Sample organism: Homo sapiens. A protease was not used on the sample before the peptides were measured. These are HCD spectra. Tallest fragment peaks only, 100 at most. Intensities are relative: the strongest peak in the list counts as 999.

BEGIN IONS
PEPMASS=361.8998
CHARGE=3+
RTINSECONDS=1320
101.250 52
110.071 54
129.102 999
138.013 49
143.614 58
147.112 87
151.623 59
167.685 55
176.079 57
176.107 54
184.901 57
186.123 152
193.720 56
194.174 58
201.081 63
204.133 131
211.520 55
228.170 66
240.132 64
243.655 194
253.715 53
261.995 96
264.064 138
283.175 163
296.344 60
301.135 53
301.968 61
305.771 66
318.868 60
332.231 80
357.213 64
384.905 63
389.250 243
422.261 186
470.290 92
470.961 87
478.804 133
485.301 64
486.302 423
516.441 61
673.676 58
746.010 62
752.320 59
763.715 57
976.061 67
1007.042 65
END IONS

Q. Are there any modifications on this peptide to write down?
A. Negative.

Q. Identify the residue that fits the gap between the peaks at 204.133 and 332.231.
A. The step is 128.098; lysine (K) has residue mass 128.095 and matches it.

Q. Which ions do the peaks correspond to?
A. {"147.112": "y1", "204.133": "y2", "332.231": "y3", "389.250": "y4", "486.302": "y5", "243.655": "y5++", "357.213": "b3", "129.102": "y1-H2O", "186.123": "y2-H2O", "240.132": "b2-H2O", "283.175": "internal PGK"}

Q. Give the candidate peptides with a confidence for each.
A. KEVKLPGKGK
ID confidence: almost certain, 99%

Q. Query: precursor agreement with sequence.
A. From the calculated m/z, 361.9010, an error of -3.3 ppm follows.

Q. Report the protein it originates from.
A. Heterochromatin protein 1-binding protein 3 (HP1BP3, Q5SSJ5), residues 533 to 542.

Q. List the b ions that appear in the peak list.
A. b3.

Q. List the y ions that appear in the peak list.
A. y1, y2, y3, y4 and y5.